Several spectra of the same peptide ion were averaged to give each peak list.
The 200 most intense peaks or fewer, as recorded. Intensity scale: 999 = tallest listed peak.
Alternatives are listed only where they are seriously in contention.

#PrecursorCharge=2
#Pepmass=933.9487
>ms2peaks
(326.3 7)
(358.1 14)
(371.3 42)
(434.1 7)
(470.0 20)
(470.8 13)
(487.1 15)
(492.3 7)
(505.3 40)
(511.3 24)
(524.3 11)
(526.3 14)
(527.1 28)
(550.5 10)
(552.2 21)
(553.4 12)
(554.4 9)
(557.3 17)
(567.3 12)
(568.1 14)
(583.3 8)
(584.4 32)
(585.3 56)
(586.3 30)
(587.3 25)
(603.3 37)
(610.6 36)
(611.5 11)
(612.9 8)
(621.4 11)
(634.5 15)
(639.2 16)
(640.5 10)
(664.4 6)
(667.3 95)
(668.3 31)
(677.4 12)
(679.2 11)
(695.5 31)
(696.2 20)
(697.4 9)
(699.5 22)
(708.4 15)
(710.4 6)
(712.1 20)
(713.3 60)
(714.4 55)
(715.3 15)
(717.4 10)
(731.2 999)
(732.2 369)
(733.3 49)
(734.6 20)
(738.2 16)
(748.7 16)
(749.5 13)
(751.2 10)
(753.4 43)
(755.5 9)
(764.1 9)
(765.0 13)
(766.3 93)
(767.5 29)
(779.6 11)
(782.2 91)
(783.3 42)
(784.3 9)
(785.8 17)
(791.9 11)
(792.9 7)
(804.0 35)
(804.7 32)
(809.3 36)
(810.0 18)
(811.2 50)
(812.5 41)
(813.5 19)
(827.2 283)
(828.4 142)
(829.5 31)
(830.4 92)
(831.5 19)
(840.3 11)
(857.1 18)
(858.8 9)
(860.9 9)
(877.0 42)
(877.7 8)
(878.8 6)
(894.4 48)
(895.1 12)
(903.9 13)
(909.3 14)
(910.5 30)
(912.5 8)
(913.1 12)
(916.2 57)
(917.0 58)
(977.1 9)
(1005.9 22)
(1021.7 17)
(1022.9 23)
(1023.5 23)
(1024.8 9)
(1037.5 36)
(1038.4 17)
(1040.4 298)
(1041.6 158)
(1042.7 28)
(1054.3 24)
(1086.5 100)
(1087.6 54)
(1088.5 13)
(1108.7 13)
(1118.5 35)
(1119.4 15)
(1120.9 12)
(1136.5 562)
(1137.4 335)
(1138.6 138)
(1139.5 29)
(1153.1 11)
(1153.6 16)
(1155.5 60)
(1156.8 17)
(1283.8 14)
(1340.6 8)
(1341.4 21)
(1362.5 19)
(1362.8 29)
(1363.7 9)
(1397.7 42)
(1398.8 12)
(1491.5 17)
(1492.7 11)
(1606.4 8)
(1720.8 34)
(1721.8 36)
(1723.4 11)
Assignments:
m/z 731.2: y6
m/z 830.4: y7
m/z 1040.4: y9
m/z 1155.5: y10
m/z 1397.7: y13
m/z 699.5: y13++
m/z 470.0: b4
m/z 527.1: b5
m/z 827.2: b8
m/z 1037.5: b10
m/z 1136.5: b11
m/z 1720.8: b16
m/z 713.3: y6-H2O
m/z 1023.5: y9-NH3
m/z 809.3: b8-H2O
m/z 1118.5: b11-H2O
m/z 732.2: y6 iso1
m/z 831.5: y7 iso1
m/z 1038.4: b10 iso1
m/z 1041.6: y9 iso1
m/z 1119.4: b11-H2O iso1
m/z 1137.4: b11 iso1
m/z 1398.8: y13 iso1
m/z 1721.8: b16 iso1
Match: Q(-17.03)MQVGGKDPLVPEENDK
Conf.: confident
Calculated monoisotopic mass: 1865.8829 Da | Explained intensity: 56% | Species: Escherichia coli | Stretches of unproven order: Q1-V4, G6-K7, P9-L10, P12-D16

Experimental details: Species: Escherichia coli. These are CID spectra. Fragment m/z values are accurate only to about 0.5.